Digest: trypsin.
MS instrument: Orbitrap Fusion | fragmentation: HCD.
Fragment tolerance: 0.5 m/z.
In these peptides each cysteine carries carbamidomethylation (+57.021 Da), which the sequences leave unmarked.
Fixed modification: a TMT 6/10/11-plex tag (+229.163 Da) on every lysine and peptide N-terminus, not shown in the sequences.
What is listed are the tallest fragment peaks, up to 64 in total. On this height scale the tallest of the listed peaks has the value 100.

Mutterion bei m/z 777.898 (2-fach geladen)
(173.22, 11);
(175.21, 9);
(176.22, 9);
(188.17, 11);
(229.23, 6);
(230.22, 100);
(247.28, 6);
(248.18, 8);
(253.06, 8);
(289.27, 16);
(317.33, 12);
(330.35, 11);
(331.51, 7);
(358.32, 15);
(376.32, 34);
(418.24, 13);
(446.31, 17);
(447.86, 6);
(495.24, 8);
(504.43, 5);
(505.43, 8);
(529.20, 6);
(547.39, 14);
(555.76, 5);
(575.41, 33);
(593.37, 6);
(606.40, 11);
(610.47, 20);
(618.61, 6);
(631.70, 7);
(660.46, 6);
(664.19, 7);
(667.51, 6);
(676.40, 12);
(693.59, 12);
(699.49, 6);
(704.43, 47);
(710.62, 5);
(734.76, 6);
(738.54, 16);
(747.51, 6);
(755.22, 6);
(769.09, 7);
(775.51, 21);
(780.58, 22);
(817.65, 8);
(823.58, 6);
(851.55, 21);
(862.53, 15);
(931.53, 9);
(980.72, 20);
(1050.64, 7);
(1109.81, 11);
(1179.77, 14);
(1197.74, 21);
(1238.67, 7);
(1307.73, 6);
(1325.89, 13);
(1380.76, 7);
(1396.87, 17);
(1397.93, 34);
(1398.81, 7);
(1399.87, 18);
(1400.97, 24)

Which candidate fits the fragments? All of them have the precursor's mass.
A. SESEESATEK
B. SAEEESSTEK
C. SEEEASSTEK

C, i.e. SEEEASSTEK.

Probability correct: 0.99
Labelled peaks: b4 (704.43), y1 (376.32), b3 (575.41), y5 (780.58), y6 (851.55), b5 (775.51), y7 (980.72), b2 (446.31), a1 (289.27), b6 (862.53), y1-H2O (358.32), b9 (1179.77), a3 (547.39), a2 (418.24), a4 or y4-NH3 (676.40), y4 (693.59), b1 (317.33), y8 (1109.81), y3 (606.40), b7-H2O (931.53), y2 (505.43), y9 (1238.67), prec-H2O^2+ (769.09), b8 (1050.64), a5 (747.51)